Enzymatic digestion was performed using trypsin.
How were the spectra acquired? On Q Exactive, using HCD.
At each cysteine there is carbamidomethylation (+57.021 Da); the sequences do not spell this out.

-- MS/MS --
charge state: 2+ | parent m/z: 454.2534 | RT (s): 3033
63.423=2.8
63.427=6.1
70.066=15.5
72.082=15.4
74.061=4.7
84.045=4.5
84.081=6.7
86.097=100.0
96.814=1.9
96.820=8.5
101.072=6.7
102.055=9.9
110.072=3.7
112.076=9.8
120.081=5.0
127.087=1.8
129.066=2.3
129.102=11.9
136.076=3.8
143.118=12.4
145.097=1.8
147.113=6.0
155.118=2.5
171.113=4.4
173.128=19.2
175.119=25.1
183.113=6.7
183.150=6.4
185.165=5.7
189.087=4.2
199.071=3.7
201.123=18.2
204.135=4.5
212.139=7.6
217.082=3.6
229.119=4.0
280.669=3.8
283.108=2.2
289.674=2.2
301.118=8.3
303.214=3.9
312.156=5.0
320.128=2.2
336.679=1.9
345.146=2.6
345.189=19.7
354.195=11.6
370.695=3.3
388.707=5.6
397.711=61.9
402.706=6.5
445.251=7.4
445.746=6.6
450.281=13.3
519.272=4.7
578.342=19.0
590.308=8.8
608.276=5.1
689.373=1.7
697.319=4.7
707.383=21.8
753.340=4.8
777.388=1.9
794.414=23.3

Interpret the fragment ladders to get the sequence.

Taking the precursor at m/z 454.2534 with its charge of 2+, we get a neutral mass of 906.492 Da.

y series, C-terminal end first, starting from the mass of water plus a proton (19.018):
y1 175.119: +156.101 = R
y2 303.214: +128.095 = K
y3 450.281: +147.067 = F
y4 578.342: +128.061 = Q
y5 707.383: +129.041 = E
y6 794.414: +87.031 = S
Last y -> MH+ (whole peptide): 113.09 = L/I

With a calculated mass of 906.492 Da, LSEQFKR is the matched peptide. Caveat: nothing in these steps tells L from I.

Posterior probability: 99%
Identified fragments:
mz,ion
84.045,imm E-H2O
84.081,imm K-NH3
86.097,imm L/I
101.072,imm Q
102.055,imm E
120.081,imm F
173.128,a2+
175.119,y1+
183.113,b2-H2O+
189.087,internal SE-CO
199.071,internal SE-H2O
201.123,b2+
217.082,internal SE
289.674,y4++
303.214,y2+
312.156,b3-H2O+
345.189,y5-H2O++
354.195,y5++
388.707,y6-H2O++
397.711,y6++
445.251,p-H2O++
450.281,y3+
578.342,y4+
689.373,y5-H2O+
707.383,y5+
777.388,y6-NH3+
794.414,y6+